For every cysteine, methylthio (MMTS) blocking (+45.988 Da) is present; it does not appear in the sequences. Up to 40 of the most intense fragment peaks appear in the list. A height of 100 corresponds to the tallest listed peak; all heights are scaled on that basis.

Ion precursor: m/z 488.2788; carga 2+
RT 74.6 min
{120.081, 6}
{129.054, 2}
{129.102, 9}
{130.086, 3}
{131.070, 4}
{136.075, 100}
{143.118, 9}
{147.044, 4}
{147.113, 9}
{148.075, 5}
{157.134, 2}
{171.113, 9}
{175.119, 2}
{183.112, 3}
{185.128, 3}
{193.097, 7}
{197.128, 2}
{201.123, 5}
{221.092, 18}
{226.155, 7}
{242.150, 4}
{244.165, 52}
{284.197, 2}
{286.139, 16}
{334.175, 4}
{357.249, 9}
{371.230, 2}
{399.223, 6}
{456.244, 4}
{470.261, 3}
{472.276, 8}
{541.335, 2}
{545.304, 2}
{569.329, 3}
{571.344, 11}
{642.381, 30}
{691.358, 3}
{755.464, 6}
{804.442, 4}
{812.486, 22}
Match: YGIAVDLPK
ID confidence: 0.99
Alternatives: none
PTMs: none
Elemental formula: C46H74N10O13
Theoretical neutral mass: 974.5437 Da
Intensity explained: 86%
Bond coverage: 8 of 8
Stretches of unproven order: none
Ions assigned:
129.10	y1-H2O
130.09	y1-NH3
136.08	Imm-Y
143.12	int(GI-CO)
147.11	y1
157.13	int(IA-CO)
171.11	int(GI)
185.13	int(IA)
193.10	a2
221.09	b2
226.16	y2-H2O
242.15	int(GIA)
244.17	y2
284.20	int(IAV)
286.14	int(AVD)
334.18	b3
357.25	y3
399.22	int(IAVD)
472.28	y4
571.34	y5
642.38	y6
755.46	y7
812.49	y8

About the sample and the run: The sample was prepared from Marchantia polymorpha. Protease for the digest: trypsin. The measurements used Orbitrap Exploris 480 as the mass spectrometer and HCD for fragmentation.